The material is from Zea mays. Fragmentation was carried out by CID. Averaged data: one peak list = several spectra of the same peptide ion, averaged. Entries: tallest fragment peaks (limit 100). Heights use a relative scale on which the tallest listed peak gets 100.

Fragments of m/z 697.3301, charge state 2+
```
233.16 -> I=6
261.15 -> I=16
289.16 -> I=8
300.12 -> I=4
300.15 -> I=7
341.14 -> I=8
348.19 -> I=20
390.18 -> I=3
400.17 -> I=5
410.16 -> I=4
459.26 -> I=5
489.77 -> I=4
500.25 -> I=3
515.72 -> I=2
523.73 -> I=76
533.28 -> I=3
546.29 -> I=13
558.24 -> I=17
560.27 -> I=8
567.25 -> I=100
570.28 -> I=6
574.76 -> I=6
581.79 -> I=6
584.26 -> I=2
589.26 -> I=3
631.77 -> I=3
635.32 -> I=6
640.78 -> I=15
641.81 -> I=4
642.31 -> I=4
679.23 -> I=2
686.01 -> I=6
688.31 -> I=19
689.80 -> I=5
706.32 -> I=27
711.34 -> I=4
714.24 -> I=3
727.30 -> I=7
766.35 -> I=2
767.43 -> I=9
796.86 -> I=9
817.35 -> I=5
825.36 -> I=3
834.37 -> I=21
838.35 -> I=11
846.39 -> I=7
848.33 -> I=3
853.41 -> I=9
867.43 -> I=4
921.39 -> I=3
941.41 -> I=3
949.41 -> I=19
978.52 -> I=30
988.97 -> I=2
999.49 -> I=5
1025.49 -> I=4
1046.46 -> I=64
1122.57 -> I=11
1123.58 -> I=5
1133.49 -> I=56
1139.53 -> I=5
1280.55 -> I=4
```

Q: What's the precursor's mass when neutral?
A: Take the m/z, subtract 1.00728, multiply what remains by 2, and you get 1392.646 Da.

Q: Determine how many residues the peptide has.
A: Residue count: 12.

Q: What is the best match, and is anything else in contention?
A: IFSPDQC[+57.0215]SGINR (99%)

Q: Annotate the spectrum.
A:
233.16,a2
261.15,b2
289.16,y2
341.14,int. PDQ
348.19,b3
459.26,y4
523.73,y9²⁺
546.29,y5
558.24,y10-H2O²⁺
560.27,b5
567.25,y10²⁺
631.77,y11-H2O²⁺
640.78,y11²⁺
688.31,b6
706.32,y6
817.35,y7-NH3
834.37,y7
848.33,b7
949.41,y8
1046.46,y9
1133.49,y10
1280.55,y11

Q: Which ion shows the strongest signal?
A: The peak at m/z 567.25 is y10²⁺: the last 10 residues (SPDQCSGINR), charge 2+.

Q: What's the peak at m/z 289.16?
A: Peak m/z 289.16 -> y2: the last 2 residues (NR), charge 1+.